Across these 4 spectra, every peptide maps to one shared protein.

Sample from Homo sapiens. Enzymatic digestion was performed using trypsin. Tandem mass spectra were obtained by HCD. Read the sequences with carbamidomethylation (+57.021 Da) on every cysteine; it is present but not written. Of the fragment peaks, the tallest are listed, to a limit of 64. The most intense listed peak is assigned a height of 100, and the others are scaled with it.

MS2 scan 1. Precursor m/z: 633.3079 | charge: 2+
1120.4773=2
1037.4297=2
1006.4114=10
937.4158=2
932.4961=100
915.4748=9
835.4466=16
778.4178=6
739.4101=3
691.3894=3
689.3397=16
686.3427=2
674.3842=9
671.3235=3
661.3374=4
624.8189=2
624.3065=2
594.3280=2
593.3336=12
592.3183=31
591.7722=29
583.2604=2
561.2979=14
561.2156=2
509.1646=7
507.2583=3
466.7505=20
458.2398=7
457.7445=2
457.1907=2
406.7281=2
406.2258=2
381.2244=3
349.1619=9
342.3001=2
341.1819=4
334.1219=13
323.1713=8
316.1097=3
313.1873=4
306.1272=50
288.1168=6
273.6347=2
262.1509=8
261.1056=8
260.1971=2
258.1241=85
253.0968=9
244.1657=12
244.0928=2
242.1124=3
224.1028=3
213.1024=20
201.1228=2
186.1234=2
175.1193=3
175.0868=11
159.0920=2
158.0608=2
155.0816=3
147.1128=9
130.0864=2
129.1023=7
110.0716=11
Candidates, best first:
- WM(ox)PGSVPNHPK: 0.99
Assigned peaks: 932.4961: y9; 306.1272: a2; 592.3183: y5; 466.7505: y9++; 835.4466: y8; 334.1219: b2; 244.1657: y2; 110.0716: immonium H; 915.4748: y9-NH3; 147.1128: y1; 349.1619: internal PNH; 129.1023: y1-H2O; 458.2398: y9-NH3++; 778.4178: y7; 341.1819: internal PGSV; 691.3894: y6; 242.1124: internal PGS; 381.2244: y3; 155.0816: internal PG; 316.1097: b2-H2O; 224.1028: internal PGS-H2O; 130.0864: y1-NH3; 624.3065: precursor-H2O++; 159.0920: immonium W; 457.7445: y9-H2O++

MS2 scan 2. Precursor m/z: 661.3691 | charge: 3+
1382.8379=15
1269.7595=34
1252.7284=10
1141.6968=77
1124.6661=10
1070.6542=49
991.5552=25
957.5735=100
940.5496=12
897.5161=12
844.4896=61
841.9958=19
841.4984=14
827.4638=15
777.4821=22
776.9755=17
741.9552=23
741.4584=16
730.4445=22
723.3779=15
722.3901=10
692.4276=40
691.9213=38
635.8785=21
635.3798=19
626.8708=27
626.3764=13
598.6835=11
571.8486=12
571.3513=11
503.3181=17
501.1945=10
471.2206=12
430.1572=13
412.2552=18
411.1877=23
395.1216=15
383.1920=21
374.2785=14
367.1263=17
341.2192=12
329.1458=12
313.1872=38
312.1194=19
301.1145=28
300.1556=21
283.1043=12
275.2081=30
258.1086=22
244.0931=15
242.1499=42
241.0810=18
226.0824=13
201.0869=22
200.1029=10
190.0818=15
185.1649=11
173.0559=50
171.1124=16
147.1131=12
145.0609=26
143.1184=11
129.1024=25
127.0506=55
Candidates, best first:
- GDQEAVLQAILNNLEVKK: 0.99
Assigned peaks: 957.5735: y8; 1141.6968: y10; 844.4896: y7; 173.0559: b2; 1070.6542: y9; 242.1499: internal LQ; 692.4276: y12++ isotope; 313.1872: internal LQA; 691.9213: y12++; 1269.7595: y11; 275.2081: y2; 301.1145: b3; 626.8708: y11-NH3++; 145.0609: a2; 129.1024: y1-H2O; 991.5552: precursor++; 741.9552: y13++ isotope; 258.1086: internal QE; 777.4821: y14++ isotope; 201.0869: internal EA; 730.4445: y6; 635.8785: y11++ isotope; 300.1556: internal EAV; 635.3798: y11++; 841.9958: y15++ isotope; 412.2552: internal AVLQ; 503.3181: y4; 776.9755: y14++; 741.4584: y13++; 171.1124: internal AV; 1382.8379: y12; 244.0931: internal DQ; 827.4638: y7-NH3; 841.4984: y15++; 374.2785: y3; 430.1572: b4; 626.3764: y11-H2O++; 471.2206: internal NNLE; 571.8486: y10++ isotope; 283.1043: b3-H2O; 329.1458: internal QEA; 147.1131: y1; 341.2192: internal VLQ; 940.5496: y8-NH3; 571.3513: y10++; 143.1184: internal AV-CO; 1252.7284: y11-NH3; 501.1945: b5; 1124.6661: y10-NH3; 200.1029: internal QA

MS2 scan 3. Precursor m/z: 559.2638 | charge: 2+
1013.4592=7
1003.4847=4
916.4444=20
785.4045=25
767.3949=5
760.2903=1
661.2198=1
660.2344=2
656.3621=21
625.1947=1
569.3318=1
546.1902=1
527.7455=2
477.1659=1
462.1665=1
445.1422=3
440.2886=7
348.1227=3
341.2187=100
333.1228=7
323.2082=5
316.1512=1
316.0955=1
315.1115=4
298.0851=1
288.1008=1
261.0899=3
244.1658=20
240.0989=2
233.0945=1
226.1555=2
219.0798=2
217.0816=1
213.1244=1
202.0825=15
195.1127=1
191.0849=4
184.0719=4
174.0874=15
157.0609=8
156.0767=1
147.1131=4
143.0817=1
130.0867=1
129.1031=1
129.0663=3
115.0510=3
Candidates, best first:
- NSMESEVPPK: 0.99
Assigned peaks: 341.2187: y3; 785.4045: y7; 656.3621: y6; 244.1658: y2; 916.4444: y8; 174.0874: a2; 202.0825: b2; 440.2886: y4; 333.1228: b3; 323.2082: y3-H2O; 767.3949: y7-H2O; 147.1131: y1; 315.1115: b3-H2O; 1003.4847: y9; 184.0719: b2-H2O; 191.0849: internal SM-CO; 261.0899: internal ME; 348.1227: internal SME; 445.1422: b4-NH3; 226.1555: y2-H2O; 219.0798: internal SM; 660.2344: b6-H2O; 316.0955: b3-NH3; 569.3318: y5; 477.1659: internal MESE; 130.0867: y1-NH3; 129.1031: y1-H2O; 316.1512: internal SEV; 233.0945: internal ME-CO; 462.1665: b4; 195.1127: internal PP; 217.0816: internal ES; 760.2903: b7-NH3; 661.2198: b6-NH3

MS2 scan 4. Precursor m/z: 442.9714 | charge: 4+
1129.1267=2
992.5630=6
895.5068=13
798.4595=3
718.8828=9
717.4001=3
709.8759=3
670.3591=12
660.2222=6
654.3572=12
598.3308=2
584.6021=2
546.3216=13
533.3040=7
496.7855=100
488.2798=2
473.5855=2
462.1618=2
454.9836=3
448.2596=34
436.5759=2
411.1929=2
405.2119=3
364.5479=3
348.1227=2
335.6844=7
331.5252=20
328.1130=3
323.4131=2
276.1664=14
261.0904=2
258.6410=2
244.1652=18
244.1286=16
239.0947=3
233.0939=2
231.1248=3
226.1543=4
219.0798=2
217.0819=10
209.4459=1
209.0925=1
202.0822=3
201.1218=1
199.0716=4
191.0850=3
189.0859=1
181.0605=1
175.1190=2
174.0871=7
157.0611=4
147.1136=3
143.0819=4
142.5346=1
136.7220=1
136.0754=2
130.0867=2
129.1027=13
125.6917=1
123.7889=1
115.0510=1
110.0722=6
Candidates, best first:
- NSMESEVPPKHKETR: 0.99
Assigned peaks: 496.7855: y8++; 448.2596: y7++; 331.5252: y8+++; 276.1664: y2; 546.3216: y9++; 895.5068: y7; 670.3591: y5; 654.3572: y11++; 217.0819: internal ES; 718.8828: y12++; 533.3040: y4; 335.6844: y5++; 174.0871: a2; 992.5630: y8; 110.0722: immonium H; 660.2222: b6-H2O; 199.0716: internal ES-H2O; 226.1543: internal PK; 191.0850: internal SM-CO; 364.5479: y9+++; 798.4595: y6; 202.0822: b2; 709.8759: y12-H2O++; 717.4001: internal PPKHKE; 405.2119: y3; 436.5759: y11+++; 233.0939: internal ME-CO; 175.1190: y1; 348.1227: internal SME; 258.6410: y4-NH3++; 462.1618: b4; 261.0904: internal ME; 219.0798: internal SM; 189.0859: internal ES-CO

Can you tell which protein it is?
Beta-1,3-galactosyl-O-glycosyl-glycoprotein beta-1,6-N-acetylglucosaminyltransferase 3 (GCNT3, O95395).

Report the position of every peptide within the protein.
GDQEAVLQAILNNLEVKK (76-93), NSMESEVPPK (250-259), NSMESEVPPKHKETR (250-264), WMPGSVPNHPK (341-351).

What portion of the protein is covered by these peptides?
Coverage 10% (44/438 residues).